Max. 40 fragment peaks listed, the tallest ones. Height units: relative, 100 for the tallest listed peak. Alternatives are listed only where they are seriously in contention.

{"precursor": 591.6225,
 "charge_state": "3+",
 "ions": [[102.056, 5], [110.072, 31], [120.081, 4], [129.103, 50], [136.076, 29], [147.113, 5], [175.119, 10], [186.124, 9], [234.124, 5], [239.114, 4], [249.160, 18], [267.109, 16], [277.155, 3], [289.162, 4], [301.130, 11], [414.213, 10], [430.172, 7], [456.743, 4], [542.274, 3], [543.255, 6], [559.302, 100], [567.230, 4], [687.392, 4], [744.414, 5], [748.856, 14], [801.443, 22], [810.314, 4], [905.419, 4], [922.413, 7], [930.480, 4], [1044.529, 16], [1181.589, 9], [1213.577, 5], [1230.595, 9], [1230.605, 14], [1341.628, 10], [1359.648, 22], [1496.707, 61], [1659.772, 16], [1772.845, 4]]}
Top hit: IYHEWNEGGKPC(+71.04)LR
Estimated probability: 70%
Not ruled out: none close
Precursor neutral mass: 1771.846 Da
Fragment annotation: 175.119: y1+, 559.302: y4+, 687.392: y5+, 744.414: y6+, 801.443: y7+, 930.480: y8+, 1044.529: y9+, 1230.605: y10+, 1359.648: y11+, 1496.707: y12+, 748.856: y12++, 1659.772: y13+, 277.155: b2+, 414.213: b3+, 543.255: b4+, 542.274: y4-NH3+, 456.743: y8-H2O++, 1213.577: y10-NH3+, 1341.628: y11-H2O+, 249.160: a2+, 1772.845: p+, 186.124: int. GK, 239.114: int. HE-CO, 267.109: int. HE, 301.130: int. YH, 430.172: int. YHE, 567.230: int. HEWN, 102.056: imm E, 110.072: imm H, 136.076: imm Y

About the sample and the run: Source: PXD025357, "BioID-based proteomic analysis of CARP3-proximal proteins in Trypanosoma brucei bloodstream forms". The sample was obtained from Trypanosoma brucei. Experimental condition: material: cells; time: bloodstream form. Digestion protease: trypsin. Instrument for these spectra: Q Exactive. These are deconvoluted peaks, so an ion of higher charge, the precursor included, can appear at its 1+ m/z.